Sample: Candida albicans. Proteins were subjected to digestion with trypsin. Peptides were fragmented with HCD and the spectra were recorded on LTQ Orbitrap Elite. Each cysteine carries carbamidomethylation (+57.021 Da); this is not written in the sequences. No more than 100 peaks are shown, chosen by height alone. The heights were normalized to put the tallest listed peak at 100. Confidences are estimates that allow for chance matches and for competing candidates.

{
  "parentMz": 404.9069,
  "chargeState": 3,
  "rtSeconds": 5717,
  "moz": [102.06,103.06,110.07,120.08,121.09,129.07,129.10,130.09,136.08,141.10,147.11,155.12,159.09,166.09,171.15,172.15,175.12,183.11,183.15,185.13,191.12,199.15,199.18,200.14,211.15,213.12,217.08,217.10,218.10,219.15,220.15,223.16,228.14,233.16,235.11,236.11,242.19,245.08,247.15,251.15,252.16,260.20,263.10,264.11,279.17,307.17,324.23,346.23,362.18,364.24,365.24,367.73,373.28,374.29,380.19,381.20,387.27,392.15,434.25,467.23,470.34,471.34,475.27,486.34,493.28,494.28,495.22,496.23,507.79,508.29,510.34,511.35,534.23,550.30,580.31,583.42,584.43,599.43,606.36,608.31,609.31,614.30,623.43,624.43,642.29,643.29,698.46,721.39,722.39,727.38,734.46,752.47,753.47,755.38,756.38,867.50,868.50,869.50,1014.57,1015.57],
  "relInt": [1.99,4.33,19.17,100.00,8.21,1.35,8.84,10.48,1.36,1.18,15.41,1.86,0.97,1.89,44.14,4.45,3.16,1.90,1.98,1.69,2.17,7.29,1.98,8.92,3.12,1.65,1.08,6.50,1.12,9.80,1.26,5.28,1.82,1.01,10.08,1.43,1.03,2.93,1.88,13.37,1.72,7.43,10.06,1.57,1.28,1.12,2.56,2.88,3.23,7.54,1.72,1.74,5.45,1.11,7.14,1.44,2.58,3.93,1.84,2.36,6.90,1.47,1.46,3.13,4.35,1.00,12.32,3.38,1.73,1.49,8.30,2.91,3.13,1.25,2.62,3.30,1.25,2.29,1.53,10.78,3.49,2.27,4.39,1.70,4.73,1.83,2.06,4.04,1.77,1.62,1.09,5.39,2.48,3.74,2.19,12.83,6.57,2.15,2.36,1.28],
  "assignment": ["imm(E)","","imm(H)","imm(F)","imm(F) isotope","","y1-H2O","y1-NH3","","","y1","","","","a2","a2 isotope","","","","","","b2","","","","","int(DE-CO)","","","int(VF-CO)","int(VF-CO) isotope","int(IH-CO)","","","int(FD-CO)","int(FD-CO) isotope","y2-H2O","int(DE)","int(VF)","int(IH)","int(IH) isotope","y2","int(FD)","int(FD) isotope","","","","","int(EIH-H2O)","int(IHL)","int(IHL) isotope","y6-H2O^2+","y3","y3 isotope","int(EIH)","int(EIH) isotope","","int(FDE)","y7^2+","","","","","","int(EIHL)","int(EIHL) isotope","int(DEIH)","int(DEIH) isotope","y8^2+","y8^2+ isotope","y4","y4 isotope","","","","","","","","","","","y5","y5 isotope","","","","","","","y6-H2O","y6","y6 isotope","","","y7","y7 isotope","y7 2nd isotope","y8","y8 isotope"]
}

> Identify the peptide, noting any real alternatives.
VVFDEIHLIK
Confidence: 0.99
Close rivals: none found